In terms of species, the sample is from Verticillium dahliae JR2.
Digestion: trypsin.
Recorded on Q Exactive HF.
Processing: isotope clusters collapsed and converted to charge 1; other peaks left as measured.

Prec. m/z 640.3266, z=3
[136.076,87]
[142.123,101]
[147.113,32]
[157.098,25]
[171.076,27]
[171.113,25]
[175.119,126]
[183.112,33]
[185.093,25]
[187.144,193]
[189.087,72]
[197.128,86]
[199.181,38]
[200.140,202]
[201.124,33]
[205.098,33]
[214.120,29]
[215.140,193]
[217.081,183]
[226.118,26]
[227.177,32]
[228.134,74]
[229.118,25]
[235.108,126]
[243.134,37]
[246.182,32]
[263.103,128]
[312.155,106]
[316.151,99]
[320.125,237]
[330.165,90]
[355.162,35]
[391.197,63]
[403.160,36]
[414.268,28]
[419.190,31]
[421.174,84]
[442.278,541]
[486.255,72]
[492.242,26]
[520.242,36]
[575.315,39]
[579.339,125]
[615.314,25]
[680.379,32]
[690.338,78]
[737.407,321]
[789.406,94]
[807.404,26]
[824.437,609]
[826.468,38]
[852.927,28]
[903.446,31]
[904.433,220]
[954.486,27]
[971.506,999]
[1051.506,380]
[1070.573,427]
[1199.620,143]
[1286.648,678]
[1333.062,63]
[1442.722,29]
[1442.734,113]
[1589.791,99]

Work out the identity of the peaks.
175.12 = y1 | 442.28 = y4 | 579.34 = y5 | 680.38 = y6 | 737.41 = y7 | 824.44 = y8 | 971.51 = y9 | 486.26 = y9++ | 1070.57 = y10 | 1199.62 = y11 | 1286.65 = y12 | 1442.73 = y14 | 1589.79 = y15 | 852.93 = y16++ | 903.45 = y17++ | 215.14 = b2 | 330.17 = b3 | 807.40 = y8-NH3 | 954.49 = y9-NH3 | 197.13 = b2-H2O | 312.16 = b3-H2O | 615.31 = b6-H2O | 187.14 = a2 | 157.10 = internal GV | 171.11 = internal GL | 189.09 = internal TD-CO | 201.12 = internal EV-CO | 205.10 = internal FG | 217.08 = internal TD | 229.12 = internal EV | 235.11 = internal FS | 263.10 = internal DF | 316.15 = internal VSE | 320.13 = internal DFG | 391.20 = internal FGVS | 419.19 = internal DFGV | 421.17 = internal TDFG

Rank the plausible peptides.
1. ITDFGVSEVFSGTHPGLR 0.99

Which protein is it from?
Protein kinase domain-containing protein (BJF96_g10133, A0A2J8E9E6), residues 502 to 519; number of other genes with the same peptide: 1.

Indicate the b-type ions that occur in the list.
b2 and b3.